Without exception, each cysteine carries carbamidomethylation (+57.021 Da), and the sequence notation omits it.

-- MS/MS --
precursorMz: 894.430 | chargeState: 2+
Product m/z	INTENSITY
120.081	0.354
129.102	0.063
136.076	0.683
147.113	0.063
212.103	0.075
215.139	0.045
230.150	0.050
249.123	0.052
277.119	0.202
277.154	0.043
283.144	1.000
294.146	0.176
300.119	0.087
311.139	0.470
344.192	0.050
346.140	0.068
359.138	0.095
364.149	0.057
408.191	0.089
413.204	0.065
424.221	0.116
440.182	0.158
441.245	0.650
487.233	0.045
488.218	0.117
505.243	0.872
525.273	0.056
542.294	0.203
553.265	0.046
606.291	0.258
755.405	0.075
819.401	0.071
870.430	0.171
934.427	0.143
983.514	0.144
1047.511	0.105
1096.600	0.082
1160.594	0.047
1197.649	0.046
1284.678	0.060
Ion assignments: y1 147.113; y2 294.146; y3 408.191; y4 505.243; y5 606.291; y7 819.401; y8 934.427; y9 1047.511; y10 1160.594; b2 311.139; b3 440.182; y1-H2O 129.102; y2-CH4SO 230.150; y2-NH3 277.119; y3-CH4SO 344.192; y4-CH4SO 441.245; y4-H2O 487.233; y4-NH3 488.218; y5-CH4SO 542.294; y7-CH4SO 755.405; y8-CH4SO 870.430; y9-CH4SO 983.514; y10-CH4SO 1096.600; y11-CH4SO 1197.649; y12-CH4SO 1284.678; a2 283.144; internal-PN 212.103; internal-TL 215.139; internal-FES-H2O 346.140; internal-PNM(ox) 359.138; internal-FES 364.149; immonium F 120.081; immonium Y 136.076
Match: YFESTLIDNVTPNM(ox)K (0.99)
Modifications: oxidation on M14 | Molecular formula: C79H122N18O27S | Theoretical neutral mass: 1786.8448 Da | Cleavages seen: 11 of 14 | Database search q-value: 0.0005 | Precursor neutral mass: 1786.845 Da | Stretches of unproven order: Y1-F2, S4-T5, N9-V10

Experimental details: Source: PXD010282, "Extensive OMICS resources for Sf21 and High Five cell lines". The study's record names Spodoptera frugiperda and Trichoplusia ni. Experimental condition: strain: Sf21; material: cells; extract: tryptic peptides, high pH reversed-phase prefractionated; method: MaxQuant Andromeda peak list, HCD FTMS. Protease: trypsin. Peaks come from MaxQuant's processed lists, in which most multiply charged fragments are given as 1+.